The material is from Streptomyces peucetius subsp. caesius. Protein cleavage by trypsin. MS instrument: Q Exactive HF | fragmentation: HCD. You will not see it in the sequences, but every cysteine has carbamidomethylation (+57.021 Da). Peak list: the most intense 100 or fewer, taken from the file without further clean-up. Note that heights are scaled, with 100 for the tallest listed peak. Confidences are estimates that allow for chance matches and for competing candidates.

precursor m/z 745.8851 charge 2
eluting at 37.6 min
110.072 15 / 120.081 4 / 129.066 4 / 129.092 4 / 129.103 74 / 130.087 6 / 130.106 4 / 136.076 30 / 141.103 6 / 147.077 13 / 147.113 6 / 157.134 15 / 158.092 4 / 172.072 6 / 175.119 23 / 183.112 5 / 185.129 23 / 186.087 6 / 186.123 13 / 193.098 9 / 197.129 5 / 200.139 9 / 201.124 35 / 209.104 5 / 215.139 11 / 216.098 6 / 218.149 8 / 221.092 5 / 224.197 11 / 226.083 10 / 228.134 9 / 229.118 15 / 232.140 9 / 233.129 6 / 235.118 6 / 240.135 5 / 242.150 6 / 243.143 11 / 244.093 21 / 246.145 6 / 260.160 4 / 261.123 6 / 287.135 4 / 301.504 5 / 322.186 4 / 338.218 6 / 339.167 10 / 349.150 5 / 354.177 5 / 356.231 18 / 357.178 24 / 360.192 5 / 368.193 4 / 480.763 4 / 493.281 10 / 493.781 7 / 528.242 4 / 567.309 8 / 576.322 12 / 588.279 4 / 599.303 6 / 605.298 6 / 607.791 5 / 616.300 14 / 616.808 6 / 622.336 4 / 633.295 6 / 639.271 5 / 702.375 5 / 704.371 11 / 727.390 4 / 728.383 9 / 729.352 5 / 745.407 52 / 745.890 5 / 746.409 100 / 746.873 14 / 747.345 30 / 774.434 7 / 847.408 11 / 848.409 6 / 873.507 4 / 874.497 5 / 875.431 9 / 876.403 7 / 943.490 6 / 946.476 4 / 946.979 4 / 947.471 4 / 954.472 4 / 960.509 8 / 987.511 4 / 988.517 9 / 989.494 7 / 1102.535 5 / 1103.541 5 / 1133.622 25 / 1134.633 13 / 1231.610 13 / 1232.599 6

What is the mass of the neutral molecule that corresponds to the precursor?
That works out to 1489.756 Da: (m/z − 1.00728) × 2.

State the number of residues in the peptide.
Number of residues: 15.

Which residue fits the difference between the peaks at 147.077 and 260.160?
Spacing 113.083 -> leucine or isoleucine (L/I), residue mass 113.084.

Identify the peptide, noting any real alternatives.
GGKIGYQGNINELAG
Match probability: 0.99
Not ruled out: none in contention

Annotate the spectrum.
129.066	y2-H2O
136.076	immonium Y
147.077	y2
242.150	y3-H2O
243.143	b3
260.160	y3
338.218	b4-H2O
356.231	b4
576.322	b6
599.303	y6-NH3
607.791	b12-NH3++
616.300	b12++
704.371	b7
875.431	b9
988.517	b10
1231.610	b12
Apparently also in the isolation window: DLQPYVGKELEAK (2+), giving y1 147.113, y2 218.149, b2 229.118, b3 357.178, y7 774.434, y8 873.507, y10 1133.622